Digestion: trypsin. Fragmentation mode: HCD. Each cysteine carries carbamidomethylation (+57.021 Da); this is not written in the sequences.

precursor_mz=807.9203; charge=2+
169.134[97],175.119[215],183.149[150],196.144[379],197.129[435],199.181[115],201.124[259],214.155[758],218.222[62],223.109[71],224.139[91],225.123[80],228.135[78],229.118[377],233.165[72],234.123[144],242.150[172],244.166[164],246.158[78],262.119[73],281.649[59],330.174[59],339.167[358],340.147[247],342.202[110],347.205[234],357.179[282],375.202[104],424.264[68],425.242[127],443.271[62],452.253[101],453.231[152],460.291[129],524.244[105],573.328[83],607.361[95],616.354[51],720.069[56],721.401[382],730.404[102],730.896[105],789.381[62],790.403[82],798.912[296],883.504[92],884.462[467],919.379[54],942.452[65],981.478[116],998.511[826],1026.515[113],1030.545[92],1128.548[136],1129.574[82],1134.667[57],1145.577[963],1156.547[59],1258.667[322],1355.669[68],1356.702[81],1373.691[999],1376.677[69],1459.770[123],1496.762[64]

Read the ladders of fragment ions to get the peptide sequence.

Precursor neutral mass is 1613.826 Da (m/z 807.9203, charge state 2+).

y ladder (C-terminus first), start = water + proton (19.018):
y1 175.119: +156.101 = R
y2 246.158: +71.039 = A
y3 347.205: +101.047 = T
y4 460.291: +113.086 = L/I
y5 607.361: +147.070 = F
y6 721.401: +114.040 = N
y7 884.462: +163.061 = Y
y8 998.511: +114.049 = N
y9 1145.577: +147.066 = F
y10 1258.667: +113.090 = L/I
y11 1373.691: +115.024 = D
Gap between the last y ion and the whole peptide (MH+): 241.14 = possibly L/I + Q

Here is the b series, read from the N-terminus and starting from a proton (1.007):
b2 242.150: +241.143 = possibly L/I + Q
b3 357.179: +115.029 = D

What the steps support is {241.143}DLFNYNFLTAR; they leave the rest open. L = Leu or Ile.

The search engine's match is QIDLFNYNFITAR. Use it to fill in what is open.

- QI: calculated 241.143, observed 241.143
Whole peptide: calculated 1613.820 Da, measured 1613.826.

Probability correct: 99%
Fragment assignments: 175.119 is y(1) | 201.124 is internal-ID-CO | 214.155 is a(2) | 224.139 is b(2)-H2O | 225.123 is b(2)-NH3 | 229.118 is internal-ID | 234.123 is internal-FN-CO | 242.150 is b(2) | 246.158 is y(2) | 262.119 is internal-FN | 330.174 is y(3)-NH3 | 339.167 is b(3)-H2O | 340.147 is b(3)-NH3 | 342.202 is internal-IDL | 347.205 is y(3) | 357.179 is b(3) | 375.202 is internal-LFN | 452.253 is b(4)-H2O | 453.231 is b(4)-NH3 | 460.291 is y(4) | 607.361 is y(5) | 721.401 is y(6) | 798.912 is precursor-H2O++ | 884.462 is y(7) | 981.478 is y(8)-NH3 | 998.511 is y(8) | 1128.548 is y(9)-NH3 | 1145.577 is y(9) | 1258.667 is y(10) | 1355.669 is y(11)-H2O | 1373.691 is y(11)